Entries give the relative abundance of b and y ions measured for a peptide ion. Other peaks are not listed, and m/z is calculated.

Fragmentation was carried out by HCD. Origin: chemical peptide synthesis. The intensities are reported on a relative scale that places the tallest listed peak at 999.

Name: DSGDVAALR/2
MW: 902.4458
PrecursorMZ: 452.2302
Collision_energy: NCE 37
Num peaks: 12
175.119 769 y1
203.066 180 b2
260.088 170 b3
288.203 100 y2
359.240 310 y3
375.115 170 b4
430.277 999 y4
474.183 20 b5
529.346 719 y5
644.373 320 y6
701.394 689 y7
788.426 130 y8

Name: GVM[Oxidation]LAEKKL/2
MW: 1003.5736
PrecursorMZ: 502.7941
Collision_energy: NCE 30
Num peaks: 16
132.102 152 y1
157.097 348 b2
260.197 348 y2
304.133 673 b3
388.292 282 y3
417.217 87 b4
424.749 999 y7++
437.247 87 b8++
474.283 109 y8++
488.254 87 b5
517.334 152 y4
588.372 434 y5
617.296 109 b6
701.456 391 y6
848.491 348 y7
873.486 22 b8

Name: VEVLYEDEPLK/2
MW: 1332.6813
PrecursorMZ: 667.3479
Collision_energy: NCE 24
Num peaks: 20
147.113 30 y1
229.118 999 b2
328.187 599 b3
357.250 110 y3
441.271 130 b4
447.216 30 y7++
486.292 60 y4
503.758 30 y8++
553.292 130 y9++
601.319 90 y5
604.334 40 b5
617.814 20 y10++
730.362 280 y6
733.377 10 b6
848.404 10 b7
893.425 929 y7
977.446 20 b8
1006.509 659 y8
1105.578 639 y9
1234.620 70 y10

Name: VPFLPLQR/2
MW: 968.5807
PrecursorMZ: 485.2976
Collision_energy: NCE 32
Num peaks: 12
175.119 100 y1
197.128 130 b2
257.161 40 y4++
303.178 20 y2
344.197 100 b3
416.262 30 y3
435.763 280 y7++
457.281 30 b4
513.314 999 y4
626.398 440 y5
773.467 639 y6
870.520 180 y7

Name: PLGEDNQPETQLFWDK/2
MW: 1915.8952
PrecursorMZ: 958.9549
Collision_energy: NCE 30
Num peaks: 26
147.113 150 y1
211.144 210 b2
262.140 330 y2
268.166 130 b3
397.208 200 b4
448.219 490 y3
512.235 300 b5
595.287 400 y4
626.278 120 b6
708.372 220 y5
754.337 320 b7
836.430 60 y6
851.389 10 b8
937.478 150 y7
980.432 60 b9
1066.520 60 y8
1081.480 30 b10
1163.573 999 y9
1209.538 70 b11
1291.632 50 y10
1322.622 50 b12
1405.675 100 y11
1469.691 30 b13
1520.702 80 y12
1649.744 10 y13
1706.766 80 y14

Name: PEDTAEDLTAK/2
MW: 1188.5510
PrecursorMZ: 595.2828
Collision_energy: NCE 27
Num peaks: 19
147.113 100 y1
218.150 130 y2
227.103 659 b2
319.198 120 y3
342.130 370 b3
432.282 190 y4
443.177 130 b4
514.214 70 b5
547.309 110 y5
643.257 60 b6
676.351 200 y6
747.388 270 y7
758.284 140 b7
848.436 270 y8
871.368 30 b8
963.463 999 y9
972.416 30 b9
1043.453 20 b10
1092.505 460 y10

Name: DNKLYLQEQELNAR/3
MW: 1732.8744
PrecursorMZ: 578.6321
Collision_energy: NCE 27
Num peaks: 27
175.119 80 y1
230.077 90 b2
246.156 150 y2
317.663 20 b5++
358.172 110 b3
360.199 420 y3
365.696 90 y6++
374.205 70 b6++
430.217 60 y7++
438.235 100 b7++
471.256 300 b4
473.283 739 y4
494.246 160 y8++
502.756 110 b8++
550.788 120 y9++
602.326 999 y5
631.307 50 b10++
632.320 90 y10++
634.320 629 b5
730.384 899 y6
747.404 400 b6
752.910 120 y12++
859.427 769 y7
875.462 170 b7
987.485 170 y8
1004.505 110 b8
1261.606 30 b10

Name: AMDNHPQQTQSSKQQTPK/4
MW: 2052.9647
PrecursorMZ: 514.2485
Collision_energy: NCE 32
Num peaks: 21
147.113 98 y1
203.085 87 b2
244.166 250 y2
345.213 33 y3
365.216 33 y6++
452.248 98 y8++
473.272 33 y4
495.927 130 y13+++
541.613 163 y14+++
566.801 33 y10++
579.627 163 y15+++
601.330 76 y5
617.970 999 y16+++
630.831 22 y11++
661.650 565 y17+++
694.860 33 y12++
729.425 43 y6
743.386 717 y13++
811.916 43 y14++
903.489 141 y8
1031.548 22 y9

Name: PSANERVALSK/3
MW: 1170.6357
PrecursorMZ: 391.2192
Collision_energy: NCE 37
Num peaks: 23
147.113 827 y1
185.092 242 b2
234.145 999 y2
256.129 30 b3
328.162 333 b6++
337.221 10 y6++
347.229 121 y3
370.172 40 b4
377.696 172 b7++
401.743 10 y7++
413.214 192 b8++
418.266 111 y4
458.764 50 y8++
494.283 71 y9++
517.334 50 y5
537.799 121 y10++
655.316 40 b6
673.436 71 y6
802.478 81 y7
825.421 161 b8
916.521 212 y8
938.505 20 b9
987.558 30 y9

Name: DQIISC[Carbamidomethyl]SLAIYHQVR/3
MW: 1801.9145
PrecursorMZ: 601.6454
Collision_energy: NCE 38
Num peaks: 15
175.119 120 y1
244.093 999 b2
274.187 30 y2
351.688 30 y5++
357.177 140 b3
402.246 80 y3
539.305 230 y4
667.338 40 y11++
702.368 400 y5
815.452 360 y6
886.489 500 y7
999.573 150 y8
1086.605 220 y9
1246.636 60 y10
1333.668 120 y11

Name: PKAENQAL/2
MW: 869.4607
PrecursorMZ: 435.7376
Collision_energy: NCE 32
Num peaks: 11
132.102 999 y1
203.139 470 y2
226.155 290 b2
270.642 120 b5++
297.192 130 b3
334.672 210 b6++
370.190 40 b7++
426.235 230 b4
540.278 190 b5
668.336 400 b6
739.373 240 b7

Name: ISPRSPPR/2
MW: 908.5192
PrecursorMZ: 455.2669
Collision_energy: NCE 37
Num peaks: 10
175.119 999 y1
201.123 431 b2
272.172 182 y2
355.209 806 y6++
369.224 386 y3
398.725 397 y7++
454.277 125 b4
456.257 693 y4
541.309 102 b5
709.410 91 y6